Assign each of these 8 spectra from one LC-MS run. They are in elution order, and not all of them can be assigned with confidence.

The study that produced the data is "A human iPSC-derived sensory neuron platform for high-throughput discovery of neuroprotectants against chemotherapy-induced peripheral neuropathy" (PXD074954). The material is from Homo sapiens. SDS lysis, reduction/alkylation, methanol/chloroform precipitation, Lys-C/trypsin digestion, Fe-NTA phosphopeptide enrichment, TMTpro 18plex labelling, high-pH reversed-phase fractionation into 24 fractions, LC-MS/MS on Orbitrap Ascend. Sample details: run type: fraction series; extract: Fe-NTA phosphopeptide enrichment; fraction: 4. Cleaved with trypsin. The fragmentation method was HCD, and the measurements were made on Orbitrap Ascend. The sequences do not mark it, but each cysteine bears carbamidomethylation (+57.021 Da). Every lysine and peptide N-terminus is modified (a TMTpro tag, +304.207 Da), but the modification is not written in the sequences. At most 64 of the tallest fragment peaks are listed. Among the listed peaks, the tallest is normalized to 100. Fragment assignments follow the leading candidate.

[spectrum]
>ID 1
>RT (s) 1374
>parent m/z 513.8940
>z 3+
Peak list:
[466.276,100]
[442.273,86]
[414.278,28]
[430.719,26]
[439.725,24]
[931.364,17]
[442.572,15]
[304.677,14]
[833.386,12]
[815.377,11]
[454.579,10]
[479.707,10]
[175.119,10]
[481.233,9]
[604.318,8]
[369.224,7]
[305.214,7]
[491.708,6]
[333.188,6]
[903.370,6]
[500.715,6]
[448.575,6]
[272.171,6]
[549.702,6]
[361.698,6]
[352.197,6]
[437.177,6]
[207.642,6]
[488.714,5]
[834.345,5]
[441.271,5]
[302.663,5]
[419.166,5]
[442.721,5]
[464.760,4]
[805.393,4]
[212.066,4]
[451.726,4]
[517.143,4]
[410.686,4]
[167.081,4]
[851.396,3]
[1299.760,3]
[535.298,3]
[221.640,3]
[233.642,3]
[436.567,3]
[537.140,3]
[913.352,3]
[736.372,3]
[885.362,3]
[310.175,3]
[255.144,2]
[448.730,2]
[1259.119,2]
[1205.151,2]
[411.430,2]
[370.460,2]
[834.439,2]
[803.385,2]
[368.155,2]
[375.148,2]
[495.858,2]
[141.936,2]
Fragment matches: 175.119 y1 +R; 272.171 y2 +P; 369.224 y3 +P; 466.276 y4 +P; 233.642 y4²⁺; 834.345 y8; 549.702 y10²⁺ +PS[Phospho]; 442.273 b1 +H; 221.640 b1²⁺; 410.686 b5²⁺; 255.144 y2-NH3; 352.197 y3-NH3; 535.298 y5-H3PO4; 736.372 y8-H3PO4; 903.370 y9-H3PO4; 500.715 y10-H3PO4²⁺; 304.677 b3-H3PO4²⁺; 333.188 b4-H3PO4²⁺; 361.698 b5-H3PO4²⁺; 488.714 b7-H3PO4²⁺; 414.278 a1; 481.233 prec-H3PO4³⁺; 305.214 whole tag
Assignment: HPS[Phospho]GGSS[Phospho]PPPR (90%); alternatively HPS[Phospho]GGS[Phospho]SPPPR (5%)
Modifications: phosphorylation on S3 and phosphorylation on S7 | Backbone bonds with an ion: 7 of 10

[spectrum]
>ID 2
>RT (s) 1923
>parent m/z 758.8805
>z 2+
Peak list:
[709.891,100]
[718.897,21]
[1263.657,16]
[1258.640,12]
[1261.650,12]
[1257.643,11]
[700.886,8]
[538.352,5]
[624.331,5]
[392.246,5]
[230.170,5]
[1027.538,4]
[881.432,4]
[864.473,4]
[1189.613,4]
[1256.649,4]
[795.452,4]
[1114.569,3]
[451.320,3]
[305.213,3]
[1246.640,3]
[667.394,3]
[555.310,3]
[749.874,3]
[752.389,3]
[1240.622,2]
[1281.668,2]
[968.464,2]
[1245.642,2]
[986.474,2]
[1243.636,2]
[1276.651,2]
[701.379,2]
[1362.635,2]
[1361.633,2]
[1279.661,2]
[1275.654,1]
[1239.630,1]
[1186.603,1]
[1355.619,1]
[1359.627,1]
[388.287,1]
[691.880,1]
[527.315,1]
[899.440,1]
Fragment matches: 451.320 y1 +K; 538.352 y2 +S; 667.394 y3 +E; 795.452 y4 +Q; 392.246 b1 +S; 555.310 b2 +Y; 864.473 y5-H3PO4; 1027.538 y6-H3PO4; 624.331 b3-H3PO4; 752.389 b4-H3PO4; 881.432 b5-H3PO4; 968.464 b6-H3PO4; 527.315 a2; 709.891 prec-H3PO4²⁺; 749.874 prec-H2O²⁺; 305.213 whole tag
Assignment: SYS[Phospho]QESK (99%)
Modifications: phosphorylation on S3 | Backbone bonds with an ion: 6 of 6

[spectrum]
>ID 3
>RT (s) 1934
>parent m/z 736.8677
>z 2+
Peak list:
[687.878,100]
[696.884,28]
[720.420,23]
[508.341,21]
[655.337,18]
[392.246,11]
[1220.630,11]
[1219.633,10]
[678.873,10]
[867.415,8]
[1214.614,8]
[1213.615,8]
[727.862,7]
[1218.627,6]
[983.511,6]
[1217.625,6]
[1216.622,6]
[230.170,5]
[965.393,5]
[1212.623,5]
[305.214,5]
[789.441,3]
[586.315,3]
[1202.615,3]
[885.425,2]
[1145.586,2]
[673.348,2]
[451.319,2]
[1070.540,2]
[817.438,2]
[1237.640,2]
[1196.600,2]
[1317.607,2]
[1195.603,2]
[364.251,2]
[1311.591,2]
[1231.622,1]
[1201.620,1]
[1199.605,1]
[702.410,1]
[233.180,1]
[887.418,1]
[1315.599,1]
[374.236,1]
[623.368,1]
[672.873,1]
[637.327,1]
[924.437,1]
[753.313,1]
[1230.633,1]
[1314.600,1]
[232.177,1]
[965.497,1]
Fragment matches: 451.319 y1 +K; 508.341 y2 +G; 623.368 y3 +D; 392.246 b1 +S; 965.393 b6; 983.511 y7-H3PO4; 867.415 b6-H3PO4; 924.437 b7-H3PO4; 364.251 a1; 687.878 prec-H3PO4²⁺; 727.862 prec-H2O²⁺; 305.214 whole tag
Assignment: SGYT[Phospho]GDGK (95%)
Modifications: phosphorylation on T4 | Backbone bonds with an ion: 4 of 7

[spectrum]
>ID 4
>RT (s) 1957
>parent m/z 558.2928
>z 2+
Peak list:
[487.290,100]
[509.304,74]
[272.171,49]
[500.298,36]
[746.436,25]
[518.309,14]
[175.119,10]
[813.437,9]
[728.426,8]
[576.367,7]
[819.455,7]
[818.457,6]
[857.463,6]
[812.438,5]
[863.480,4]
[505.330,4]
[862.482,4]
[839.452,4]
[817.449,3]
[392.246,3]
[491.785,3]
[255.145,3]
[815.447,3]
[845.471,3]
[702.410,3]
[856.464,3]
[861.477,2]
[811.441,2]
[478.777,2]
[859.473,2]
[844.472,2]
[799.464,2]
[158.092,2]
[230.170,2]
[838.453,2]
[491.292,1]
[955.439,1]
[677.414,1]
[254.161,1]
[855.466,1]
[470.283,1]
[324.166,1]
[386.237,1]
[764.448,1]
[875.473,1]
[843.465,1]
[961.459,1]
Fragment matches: 175.119 y1 +R; 272.171 y2 +P; 576.367 b3 +ITG; 677.414 b4 +T; 158.092 y1-NH3; 254.161 y2-H2O; 255.145 y2-NH3; 746.436 b5-H3PO4; 509.304 prec-H3PO4²⁺
Assignment: ITGTS[Phospho]PR (70%); alternatively SVVSS[Phospho]PR (25%)

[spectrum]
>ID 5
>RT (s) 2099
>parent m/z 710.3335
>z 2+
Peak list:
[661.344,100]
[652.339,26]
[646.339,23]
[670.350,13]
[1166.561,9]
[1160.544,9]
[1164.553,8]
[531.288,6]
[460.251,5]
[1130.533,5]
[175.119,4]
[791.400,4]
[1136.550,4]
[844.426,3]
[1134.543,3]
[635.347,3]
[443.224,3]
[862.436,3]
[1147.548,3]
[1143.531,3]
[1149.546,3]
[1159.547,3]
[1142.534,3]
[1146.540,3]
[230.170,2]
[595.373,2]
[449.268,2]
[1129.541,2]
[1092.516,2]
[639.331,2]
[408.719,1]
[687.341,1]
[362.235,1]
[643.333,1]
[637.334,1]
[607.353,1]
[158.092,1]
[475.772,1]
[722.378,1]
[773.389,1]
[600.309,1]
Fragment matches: 175.119 y1 +R; 460.251 y4 +PTS; 531.288 y5 +A; 362.235 b1 +G; 449.268 b2 +S; 635.347 b3 +W; 722.378 b4 +S; 158.092 y1-NH3; 443.224 y4-NH3; 600.309 y6-H3PO4; 687.341 y7-H3PO4; 791.400 b5-H3PO4; 862.436 b6-H3PO4; 607.353 a3; 661.344 prec-H3PO4²⁺
Assignment: GSWSS[Phospho]APTSR (98%)
Modifications: phosphorylation on S5 | Backbone bonds with an ion: 7 of 9

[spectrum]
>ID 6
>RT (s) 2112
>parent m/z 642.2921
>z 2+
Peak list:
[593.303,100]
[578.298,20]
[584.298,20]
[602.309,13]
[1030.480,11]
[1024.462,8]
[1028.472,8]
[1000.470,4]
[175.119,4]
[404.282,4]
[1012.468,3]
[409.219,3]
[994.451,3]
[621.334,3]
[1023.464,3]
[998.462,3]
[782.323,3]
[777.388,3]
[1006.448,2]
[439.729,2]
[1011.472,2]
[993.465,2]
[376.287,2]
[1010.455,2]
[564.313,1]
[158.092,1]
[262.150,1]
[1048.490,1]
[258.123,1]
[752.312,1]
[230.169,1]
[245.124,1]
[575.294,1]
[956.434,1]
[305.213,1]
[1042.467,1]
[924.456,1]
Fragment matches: 175.119 y1 +R; 262.150 y2 +S; 409.219 y3 +F; 404.282 b1 +V; 564.313 b2 +C; 621.334 b3 +G; 158.092 y1-NH3; 245.124 y2-NH3; 782.323 y7-H3PO4; 777.388 b5-H3PO4; 924.456 b6-H3PO4; 376.287 a1; 593.303 prec-H3PO4²⁺; 305.213 whole tag
Assignment: VCGS[Phospho]SFSR (50%); alternatively VCGSS[Phospho]FSR (45%)

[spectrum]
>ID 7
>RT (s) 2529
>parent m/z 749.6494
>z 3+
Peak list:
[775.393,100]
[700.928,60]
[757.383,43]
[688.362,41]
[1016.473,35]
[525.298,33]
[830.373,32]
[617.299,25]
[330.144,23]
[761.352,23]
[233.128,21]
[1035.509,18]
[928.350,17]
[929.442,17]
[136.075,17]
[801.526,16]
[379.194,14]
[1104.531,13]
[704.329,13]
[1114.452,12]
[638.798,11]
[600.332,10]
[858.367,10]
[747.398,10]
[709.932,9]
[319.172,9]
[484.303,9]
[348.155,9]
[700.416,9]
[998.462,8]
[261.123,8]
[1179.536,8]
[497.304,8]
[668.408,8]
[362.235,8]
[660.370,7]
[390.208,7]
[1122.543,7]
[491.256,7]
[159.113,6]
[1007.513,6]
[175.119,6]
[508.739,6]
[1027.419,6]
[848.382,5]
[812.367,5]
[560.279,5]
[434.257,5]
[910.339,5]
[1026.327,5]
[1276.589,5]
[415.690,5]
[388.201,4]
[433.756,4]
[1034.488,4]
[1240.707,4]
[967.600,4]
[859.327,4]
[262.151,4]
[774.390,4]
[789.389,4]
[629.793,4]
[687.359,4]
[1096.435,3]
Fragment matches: 175.119 y1 +R; 262.151 y2 +S; 319.172 y3 +G; 390.208 y4 +A; 491.256 y5 +T; 859.327 y9; 1026.327 y10 +S[Phospho]; 362.235 b1 +G; 525.298 b2 +Y; 688.362 b3 +Y; 775.393 b4 +S; 1035.509 b6 +PY; 1122.543 b7 +S; 560.279 y6-H3PO4; 617.299 y7-H3PO4; 704.329 y8-H3PO4; 761.352 y9-H3PO4; 928.350 y10-H3PO4; 1027.419 y11-H3PO4; 1114.452 y12-H3PO4; 757.383 b4-H2O; 1104.531 b7-H2O; 497.304 a2; 660.370 a3; 747.398 a4; 1007.513 a6; 233.128 internal PY-CO; 261.123 internal PY; 330.144 internal YSP-H2O; 348.155 internal YSP; 136.075 imm. Y
Assignment: GYYSPYSVS[Phospho]GSGS[Phospho]TAGSR (95%)
Modifications: phosphorylation on S9 and phosphorylation on S13 | Backbone bonds with an ion: 13 of 17

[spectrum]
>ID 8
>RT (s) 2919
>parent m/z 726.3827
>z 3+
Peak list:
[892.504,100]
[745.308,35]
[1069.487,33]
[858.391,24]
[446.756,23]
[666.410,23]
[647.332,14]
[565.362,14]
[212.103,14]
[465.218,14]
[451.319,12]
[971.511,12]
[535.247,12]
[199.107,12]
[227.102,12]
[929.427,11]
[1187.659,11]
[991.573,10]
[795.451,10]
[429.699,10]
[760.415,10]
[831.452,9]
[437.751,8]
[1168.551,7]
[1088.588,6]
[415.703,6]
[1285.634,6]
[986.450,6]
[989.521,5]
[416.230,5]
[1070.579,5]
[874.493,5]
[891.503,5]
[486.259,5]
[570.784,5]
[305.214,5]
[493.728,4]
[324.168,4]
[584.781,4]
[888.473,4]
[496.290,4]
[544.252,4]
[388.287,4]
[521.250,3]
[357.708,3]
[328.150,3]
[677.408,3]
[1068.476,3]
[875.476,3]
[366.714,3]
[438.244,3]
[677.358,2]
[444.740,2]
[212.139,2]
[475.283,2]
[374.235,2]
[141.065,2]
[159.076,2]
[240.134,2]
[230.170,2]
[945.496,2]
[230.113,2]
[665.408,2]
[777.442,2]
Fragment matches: 451.319 y1 +K; 565.362 y2 +N; 666.410 y3 +T; 795.451 y4 +E; 892.504 y5 +P; 446.756 y5²⁺; 991.573 y6 +V; 496.290 y6²⁺; 745.308 b4; 858.391 b5 +I; 929.427 b6 +A; 986.450 b7 +G; 1285.634 b10 +TVV; 777.442 y4-H2O; 874.493 y5-H2O; 875.476 y5-NH3; 437.751 y5-H2O²⁺; 438.244 y5-NH3²⁺; 475.283 b2-H3PO4; 647.332 b4-H3PO4; 760.415 b5-H3PO4; 831.452 b6-H3PO4; 888.473 b7-H3PO4; 989.521 b8-H3PO4; 1069.487 b8-H2O; 1088.588 b9-H3PO4; 1168.551 b9-H2O; 1187.659 b10-H3PO4; 141.065 internal TG-H2O; 159.076 internal TG; 199.107 internal PE-CO; 212.103 internal AGT-H2O; 227.102 internal PE; 230.113 internal AGT; 328.150 internal PET; 305.214 whole tag
Assignment: S[Phospho]TGDIAGTVVPETNK (85%); alternatively ST[Phospho]GDIAGTVVPETNK (15%)
Modifications: phosphorylation on S1 | Backbone bonds with an ion: 10 of 14